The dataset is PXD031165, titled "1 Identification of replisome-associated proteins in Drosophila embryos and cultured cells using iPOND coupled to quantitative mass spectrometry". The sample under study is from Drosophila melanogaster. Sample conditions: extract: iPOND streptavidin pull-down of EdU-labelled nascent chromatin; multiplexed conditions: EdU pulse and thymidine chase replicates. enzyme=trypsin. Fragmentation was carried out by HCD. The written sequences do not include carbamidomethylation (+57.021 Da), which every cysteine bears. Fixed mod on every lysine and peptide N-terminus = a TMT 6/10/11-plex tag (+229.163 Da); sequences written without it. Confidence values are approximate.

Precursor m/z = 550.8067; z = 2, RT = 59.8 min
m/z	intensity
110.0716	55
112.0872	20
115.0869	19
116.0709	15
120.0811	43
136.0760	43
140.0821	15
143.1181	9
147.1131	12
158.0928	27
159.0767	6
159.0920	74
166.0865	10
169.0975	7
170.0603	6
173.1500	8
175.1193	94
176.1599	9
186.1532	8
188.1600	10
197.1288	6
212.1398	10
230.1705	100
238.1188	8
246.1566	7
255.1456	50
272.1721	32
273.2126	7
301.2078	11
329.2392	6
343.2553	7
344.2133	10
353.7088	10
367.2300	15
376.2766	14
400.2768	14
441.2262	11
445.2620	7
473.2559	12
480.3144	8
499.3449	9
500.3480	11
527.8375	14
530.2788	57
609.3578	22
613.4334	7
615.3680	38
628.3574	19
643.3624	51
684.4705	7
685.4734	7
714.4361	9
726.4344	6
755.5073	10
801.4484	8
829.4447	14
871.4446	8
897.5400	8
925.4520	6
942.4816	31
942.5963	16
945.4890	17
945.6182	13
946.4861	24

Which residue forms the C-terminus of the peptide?
R (arginine).

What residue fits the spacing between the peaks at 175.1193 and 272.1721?
Observed 97.0528, residue mass 97.0528, matched to proline (P).

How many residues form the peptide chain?
A total of 7 residues.

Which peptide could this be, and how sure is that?
NEGIWPR (confidence 0.99)

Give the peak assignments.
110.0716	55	unassigned
112.0872	20	immonium R-17
115.0869	19	unassigned
116.0709	15	unassigned
120.0811	43	unassigned
136.0760	43	unassigned
140.0821	15	unassigned
143.1181	9	unassigned
147.1131	12	unassigned
158.0928	27	y1-17
159.0767	6	unassigned
159.0920	74	immonium W
166.0865	10	unassigned
169.0975	7	unassigned
170.0603	6	unassigned
173.1500	8	unassigned
175.1193	94	y1
176.1599	9	unassigned
186.1532	8	unassigned
188.1600	10	unassigned
197.1288	6	unassigned
212.1398	10	unassigned
230.1705	100	cleaved tag
238.1188	8	unassigned
246.1566	7	unassigned
255.1456	50	y2-17
272.1721	32	y2
273.2126	7	unassigned
301.2078	11	unassigned
329.2392	6	unassigned
343.2553	7	unassigned
344.2133	10	b1
353.7088	10	unassigned
367.2300	15	unassigned
376.2766	14	unassigned
400.2768	14	unassigned
441.2262	11	y3-17
445.2620	7	a2
473.2559	12	b2
480.3144	8	unassigned
499.3449	9	unassigned
500.3480	11	unassigned
527.8375	14	unassigned
530.2788	57	b3
609.3578	22	unassigned
613.4334	7	unassigned
615.3680	38	a4
628.3574	19	y5
643.3624	51	b4
684.4705	7	unassigned
685.4734	7	unassigned
714.4361	9	unassigned
726.4344	6	unassigned
755.5073	10	unassigned
801.4484	8	a5
829.4447	14	b5
871.4446	8	unassigned
897.5400	8	unassigned
925.4520	6	unassigned
942.4816	31	unassigned
942.5963	16	unassigned
945.4890	17	unassigned
945.6182	13	unassigned
946.4861	24	unassigned

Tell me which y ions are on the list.
y1, y2 and y5.

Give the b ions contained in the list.
b1, b2, b3, b4 and b5.

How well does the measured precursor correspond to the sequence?
That is an error of +1.0 ppm, since the calculated m/z is 550.8061.